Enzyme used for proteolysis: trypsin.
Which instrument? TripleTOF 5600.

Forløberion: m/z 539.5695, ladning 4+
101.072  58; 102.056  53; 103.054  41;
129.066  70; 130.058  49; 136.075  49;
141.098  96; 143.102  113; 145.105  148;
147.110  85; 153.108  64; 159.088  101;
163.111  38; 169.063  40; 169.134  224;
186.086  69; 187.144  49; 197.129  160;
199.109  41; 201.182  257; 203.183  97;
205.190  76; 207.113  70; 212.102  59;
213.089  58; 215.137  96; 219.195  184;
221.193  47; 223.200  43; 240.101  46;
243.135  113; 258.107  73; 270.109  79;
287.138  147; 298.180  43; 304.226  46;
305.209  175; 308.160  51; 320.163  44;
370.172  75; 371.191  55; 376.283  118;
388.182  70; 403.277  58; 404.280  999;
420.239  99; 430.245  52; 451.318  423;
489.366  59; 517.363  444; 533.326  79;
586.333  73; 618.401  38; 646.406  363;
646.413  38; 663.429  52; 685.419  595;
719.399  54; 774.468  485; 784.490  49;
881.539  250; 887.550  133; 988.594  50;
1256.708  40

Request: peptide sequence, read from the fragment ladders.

For precursor m/z 539.5695 and charge 4+: neutral mass 2154.249 Da.

Reading from the C-terminal end, the y series starts at water plus a proton (19.018):
y1 451.318: +432.300 = K(+304.21)
y3 685.419: +234.101 = a gap that may be A + Y, or F + S, or H + P (this step gives no order)
y4 784.490: +99.071 = V
y5 881.539: +97.049 = P
Going from the last y ion to the whole peptide (MH+): 1273.72 = an unassigned stretch

From a start of one proton (1.007), the b ions read from the N-terminal end:
b1 404.280: +403.273 = V with the terminal +304.21
b2 517.363: +113.083 = L/I
b3 646.406: +129.043 = E
b4 774.468: +128.062 = Q
b5 887.550: +113.082 = L/I
b6 988.594: +101.044 = T

Across the two ladders, b 988.594 to the complement of y 881.539: 286.13 = an unassigned stretch

Sequence with mass gaps: (+304.21)-VLEQLT[286.13 Da]PV[234.101 Da]K(+304.21). Any L could be I.

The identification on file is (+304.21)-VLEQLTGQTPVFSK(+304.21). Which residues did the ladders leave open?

GQT accounts for the 286.13 gap (calc. 286.128).
FS accounts for the 234.101 gap (calc. 234.100).
The peptide's calculated mass is 2154.251 Da.

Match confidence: 99%
Peak labels: 404.280 -> b1+ | 685.419 -> y3+ | 774.468 -> b4+ | 517.363 -> b2+ | 451.318 -> y1+ | 646.406 -> b3+ | 881.539 -> y5+ | 169.134 -> internal-PV-CO | 197.129 -> internal-PV | 887.550 -> b5+ | 376.283 -> a1+ | 243.135 -> internal-LE | 215.137 -> internal-LT | 258.107 -> internal-EQ | 388.182 -> internal-TGQT | 186.086 -> internal-GQ | 489.366 -> a2+ | 101.072 -> imm Q | 371.191 -> internal-LEQ | 102.056 -> imm E | 988.594 -> b6+ | 784.490 -> y4+ | 187.144 -> internal-LT-CO | 199.109 -> internal-TP | 1256.708 -> b9-H2O+